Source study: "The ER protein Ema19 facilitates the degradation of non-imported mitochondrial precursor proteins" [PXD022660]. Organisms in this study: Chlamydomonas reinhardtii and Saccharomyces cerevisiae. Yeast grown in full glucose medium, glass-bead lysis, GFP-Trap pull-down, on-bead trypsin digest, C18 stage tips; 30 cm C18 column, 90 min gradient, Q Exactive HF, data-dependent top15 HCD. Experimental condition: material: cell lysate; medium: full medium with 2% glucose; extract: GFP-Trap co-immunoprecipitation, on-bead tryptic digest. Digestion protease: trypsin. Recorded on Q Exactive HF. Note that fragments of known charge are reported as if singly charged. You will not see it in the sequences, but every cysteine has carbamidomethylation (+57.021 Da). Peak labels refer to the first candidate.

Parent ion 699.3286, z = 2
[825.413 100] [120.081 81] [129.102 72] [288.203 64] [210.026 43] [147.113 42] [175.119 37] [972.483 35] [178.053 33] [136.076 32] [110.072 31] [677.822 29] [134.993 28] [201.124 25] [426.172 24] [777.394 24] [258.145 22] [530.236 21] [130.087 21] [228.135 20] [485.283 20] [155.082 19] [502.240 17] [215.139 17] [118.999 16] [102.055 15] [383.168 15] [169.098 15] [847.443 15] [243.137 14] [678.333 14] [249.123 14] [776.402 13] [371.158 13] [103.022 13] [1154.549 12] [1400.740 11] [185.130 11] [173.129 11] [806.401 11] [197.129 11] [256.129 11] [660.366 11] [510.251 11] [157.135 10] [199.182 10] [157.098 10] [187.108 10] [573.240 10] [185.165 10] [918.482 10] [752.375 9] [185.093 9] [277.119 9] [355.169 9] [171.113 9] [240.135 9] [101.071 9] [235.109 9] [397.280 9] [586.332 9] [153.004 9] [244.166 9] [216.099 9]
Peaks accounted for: 102.055 immonium E, 110.072 immonium H, 120.081 immonium F, 129.102 y1-H2O+, 130.087 y1-NH3+, 147.113 y1+, 258.145 y2-H2O+, 426.172 b4+, 510.251 y4+, 573.240 b5+, 825.413 y7+, 972.483 y8+
Likeliest peptide: [+43.0058]-TGSHFPAFSFEK
Assignment confidence: 30%
Alternatives: something unlisted 70%
Precursor neutral mass: 1396.643 Da